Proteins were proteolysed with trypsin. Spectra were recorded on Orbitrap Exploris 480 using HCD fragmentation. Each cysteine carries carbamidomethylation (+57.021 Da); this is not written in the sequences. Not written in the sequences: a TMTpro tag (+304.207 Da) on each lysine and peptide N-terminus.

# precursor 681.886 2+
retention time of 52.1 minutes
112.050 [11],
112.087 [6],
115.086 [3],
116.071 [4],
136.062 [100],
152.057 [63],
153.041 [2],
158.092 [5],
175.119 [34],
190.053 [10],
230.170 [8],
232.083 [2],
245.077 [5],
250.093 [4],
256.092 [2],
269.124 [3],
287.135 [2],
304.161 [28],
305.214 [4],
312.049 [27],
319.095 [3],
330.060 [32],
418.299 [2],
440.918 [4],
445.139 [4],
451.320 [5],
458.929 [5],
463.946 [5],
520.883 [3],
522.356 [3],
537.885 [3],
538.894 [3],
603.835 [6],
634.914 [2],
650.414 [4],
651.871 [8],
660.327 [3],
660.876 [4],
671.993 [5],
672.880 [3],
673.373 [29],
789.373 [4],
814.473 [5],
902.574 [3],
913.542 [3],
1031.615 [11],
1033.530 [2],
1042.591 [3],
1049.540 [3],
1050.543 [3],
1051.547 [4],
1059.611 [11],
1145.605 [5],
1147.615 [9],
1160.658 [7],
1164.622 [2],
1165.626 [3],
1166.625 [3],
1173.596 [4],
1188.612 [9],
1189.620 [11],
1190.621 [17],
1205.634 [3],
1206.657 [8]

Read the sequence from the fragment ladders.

Neutral mass 1361.757 Da (precursor m/z 681.886, 2+).

y ladder (C-terminus first), start = water + proton (19.018):
y1 175.119: +156.101 = R
y2 304.161: +129.042 = E
y? 660.327: +356.166 = an unread stretch
y? 789.373: +129.046 = E
The whole peptide (MH+) lies 573.39 above the last y ion, matching a gap that may be L/I + R, after taking off the terminal +304.21 (this step gives no order)

The b ladder begins at 1.007 (a proton) and is read from the N-terminus:
b1 418.299: +417.292 = L/I with the terminal +304.21
b? 1059.611: +641.312 = an unread stretch
The last b ion falls 285.14 short of MH+ minus water, which corresponds to a gap that may be E + R, or V + W (this step gives no order)

Joining the ladders at b 418.299 and y 789.373: 156.10 = R

That gives LRE<gap 356.166>ER; these steps do not settle the rest. Read L as L or I.

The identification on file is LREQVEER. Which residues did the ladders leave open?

QVE weighs 356.170, for the gap of 356.166.
Its calculated mass is 1361.759 Da, and the precursor gives 1361.757.

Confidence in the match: 99%
Peak assignments: 112.087 = imm R-NH3, 158.092 = y1-NH3, 175.119 = y1, 287.135 = y2-NH3, 304.161 = y2, 305.214 = intact tag, 418.299 = b1, 660.327 = y5, 672.880 = precursor-H2O 2+, 673.373 = precursor-NH3 2+, 789.373 = y6, 814.473 = b4-NH3, 913.542 = b5-NH3, 1031.615 = a6, 1042.591 = b6-NH3, 1059.611 = b6